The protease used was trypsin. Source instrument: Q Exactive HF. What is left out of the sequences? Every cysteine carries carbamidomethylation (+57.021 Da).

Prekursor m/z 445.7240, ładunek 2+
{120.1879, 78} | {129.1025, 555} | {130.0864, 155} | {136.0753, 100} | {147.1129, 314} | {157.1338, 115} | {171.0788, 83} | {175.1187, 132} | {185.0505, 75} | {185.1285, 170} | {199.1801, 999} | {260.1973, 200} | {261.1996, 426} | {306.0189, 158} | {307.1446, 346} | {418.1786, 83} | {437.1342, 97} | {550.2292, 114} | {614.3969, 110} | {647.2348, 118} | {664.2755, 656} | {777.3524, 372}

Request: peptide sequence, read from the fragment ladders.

The 2+ precursor at m/z 445.7240 corresponds to a neutral mass of 889.433 Da.

We read the y series from the C-terminus, starting from water plus a proton (19.018):
y1 147.1129: +128.0951 = K
y2 307.1446: +160.0317 = C(+57.02)
y4 550.2292: +243.0846 = perhaps D + Q, or E + N, or G + W (order unknown)
y5 664.2755: +114.0463 = N
y6 777.3524: +113.0769 = L/I
End of the y ladder to MH+: 113.09 = L/I

From these steps alone: LLN{243.0846}CK. Each L may be isoleucine.

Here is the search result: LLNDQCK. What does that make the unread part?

DQ weighs 243.086, for the gap of 243.0846.
Whole peptide: calculated 889.433 Da, measured 889.433.

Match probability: 99%
Explained peaks:
ion	m/z
y1	147.1129
y2	307.1446
y4	550.2292
y5	664.2755
y6	777.3524
y1-H2O	129.1025
y1-NH3	130.0864
y3-NH3	418.1786
y5-NH3	647.2348
a2	199.1801